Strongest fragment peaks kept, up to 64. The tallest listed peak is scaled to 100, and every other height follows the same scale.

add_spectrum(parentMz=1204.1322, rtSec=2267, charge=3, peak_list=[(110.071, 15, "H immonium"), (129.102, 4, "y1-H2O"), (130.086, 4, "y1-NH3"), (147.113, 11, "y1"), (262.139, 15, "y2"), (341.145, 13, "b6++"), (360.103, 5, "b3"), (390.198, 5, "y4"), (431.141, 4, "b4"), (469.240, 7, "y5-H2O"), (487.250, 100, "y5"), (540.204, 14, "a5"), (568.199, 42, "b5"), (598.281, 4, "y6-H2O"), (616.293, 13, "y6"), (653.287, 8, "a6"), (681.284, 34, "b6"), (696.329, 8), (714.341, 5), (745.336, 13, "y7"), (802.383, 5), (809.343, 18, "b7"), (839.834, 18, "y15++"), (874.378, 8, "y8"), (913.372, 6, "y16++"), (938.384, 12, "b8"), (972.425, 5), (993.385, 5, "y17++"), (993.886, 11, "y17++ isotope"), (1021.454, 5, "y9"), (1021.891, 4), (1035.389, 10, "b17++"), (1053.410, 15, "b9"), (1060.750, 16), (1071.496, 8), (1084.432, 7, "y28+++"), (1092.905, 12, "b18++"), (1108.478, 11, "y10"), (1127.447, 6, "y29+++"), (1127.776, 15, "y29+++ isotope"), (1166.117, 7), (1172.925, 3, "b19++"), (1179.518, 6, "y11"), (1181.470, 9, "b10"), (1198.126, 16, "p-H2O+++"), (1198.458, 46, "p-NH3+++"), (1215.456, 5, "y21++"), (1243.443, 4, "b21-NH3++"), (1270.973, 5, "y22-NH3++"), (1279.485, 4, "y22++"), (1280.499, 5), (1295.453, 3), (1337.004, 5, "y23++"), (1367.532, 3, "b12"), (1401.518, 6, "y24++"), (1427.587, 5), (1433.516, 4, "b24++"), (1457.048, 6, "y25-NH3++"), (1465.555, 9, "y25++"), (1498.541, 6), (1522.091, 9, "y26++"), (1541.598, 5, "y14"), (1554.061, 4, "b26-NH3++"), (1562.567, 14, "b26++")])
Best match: DDEAHLQEDQGEEEC[Carbamidomethyl]FHDC[Carbamidomethyl]SASFEEEPGADK
Confidence in the match: 99%
PTMs: carbamidomethylation on C15 and carbamidomethylation on C19
Formula: C146H208N40O64S2
Bonds covered: 26 of 30

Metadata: Origin (species): Homo sapiens. Sample conditions: clinical group: histologically normal; time: adult; material: adrenal gland; extract: basic reversed-phase peptide fractionation; method: basic reversed-phase fractionation, LTQ Orbitrap Velos; fraction: 35. Enzymatic digestion was performed using trypsin. Precursors were fragmented using HCD.